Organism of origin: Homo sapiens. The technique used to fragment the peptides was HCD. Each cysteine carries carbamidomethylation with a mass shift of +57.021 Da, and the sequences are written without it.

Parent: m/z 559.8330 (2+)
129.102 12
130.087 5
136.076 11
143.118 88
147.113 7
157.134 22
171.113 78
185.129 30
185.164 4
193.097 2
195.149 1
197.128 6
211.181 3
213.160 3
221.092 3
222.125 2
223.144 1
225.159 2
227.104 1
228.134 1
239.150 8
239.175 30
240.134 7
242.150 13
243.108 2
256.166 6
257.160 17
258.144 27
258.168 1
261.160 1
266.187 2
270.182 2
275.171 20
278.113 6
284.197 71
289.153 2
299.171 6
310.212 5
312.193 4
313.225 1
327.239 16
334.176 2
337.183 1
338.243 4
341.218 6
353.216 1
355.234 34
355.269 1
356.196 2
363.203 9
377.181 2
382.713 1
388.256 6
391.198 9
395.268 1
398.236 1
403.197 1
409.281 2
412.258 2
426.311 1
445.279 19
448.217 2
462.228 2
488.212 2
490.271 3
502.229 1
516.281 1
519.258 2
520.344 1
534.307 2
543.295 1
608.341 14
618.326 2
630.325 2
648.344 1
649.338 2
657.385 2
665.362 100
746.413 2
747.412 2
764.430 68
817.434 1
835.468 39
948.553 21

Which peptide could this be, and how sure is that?
AVLAVGYGIQK 0.99

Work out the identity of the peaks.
{"y_1-H2O": 129.10, "y_1-NH3": 130.09, "imm. Y": 136.08, "a_2": 143.12, "y_1": 147.11, "internal LA-CO": 157.13, "b_2": 171.11, "internal LA": 185.13, "internal VL-CO": 185.16, "internal GY-CO": 193.10, "internal VL": 213.16, "internal GY": 221.09, "internal AVG": 228.13, "internal IQ": 242.15, "y_2-H2O": 257.16, "y_2-NH3": 258.14, "b_3-H2O": 266.19, "y_2": 275.17, "internal GYG": 278.11, "b_3": 284.20, "internal GIQ": 299.17, "a_4": 327.24, "internal YGI": 334.18, "internal LAVG": 341.22, "b_4": 355.23, "internal VGYG": 377.18, "y_3": 388.26, "internal AVGY": 391.20, "y_4": 445.28, "y_5": 608.34, "y_6": 665.36, "y_7": 764.43, "y_8": 835.47, "y_9": 948.55}